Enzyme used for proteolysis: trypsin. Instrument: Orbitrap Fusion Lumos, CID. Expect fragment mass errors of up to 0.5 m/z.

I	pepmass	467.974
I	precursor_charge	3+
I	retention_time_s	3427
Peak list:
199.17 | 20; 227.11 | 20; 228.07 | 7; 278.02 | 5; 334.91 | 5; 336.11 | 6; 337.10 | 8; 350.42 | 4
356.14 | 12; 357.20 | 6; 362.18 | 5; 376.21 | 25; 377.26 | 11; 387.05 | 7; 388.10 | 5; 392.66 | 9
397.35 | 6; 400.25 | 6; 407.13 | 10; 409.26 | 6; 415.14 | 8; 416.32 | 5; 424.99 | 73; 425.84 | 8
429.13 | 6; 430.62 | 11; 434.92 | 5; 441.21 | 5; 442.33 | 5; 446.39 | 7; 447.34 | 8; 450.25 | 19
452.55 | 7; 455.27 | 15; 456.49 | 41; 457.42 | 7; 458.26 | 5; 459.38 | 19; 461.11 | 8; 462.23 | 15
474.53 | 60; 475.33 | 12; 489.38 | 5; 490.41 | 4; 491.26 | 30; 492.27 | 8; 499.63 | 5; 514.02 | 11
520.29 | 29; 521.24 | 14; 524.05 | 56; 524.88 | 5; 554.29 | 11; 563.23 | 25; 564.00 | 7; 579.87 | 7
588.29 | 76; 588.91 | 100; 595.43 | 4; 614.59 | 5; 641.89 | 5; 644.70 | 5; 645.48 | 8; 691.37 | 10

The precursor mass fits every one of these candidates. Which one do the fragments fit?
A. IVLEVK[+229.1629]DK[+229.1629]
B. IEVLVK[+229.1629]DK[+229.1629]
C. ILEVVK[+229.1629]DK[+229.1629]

Option C.

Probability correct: 0.99
Fragment matches:
a2	199.17
b2	227.11
b3	356.14
y1	376.21
y6 3+	392.66
y3 2+	424.99
b6-H2O 2+	447.34
b4	455.27
b6 2+	456.49
precursor-H2O 3+	462.23
y4 2+	474.53
y2	491.26
y2 isotope	492.27
b7 2+	514.02
y5 2+	524.05
b5	554.29
y6 2+	588.29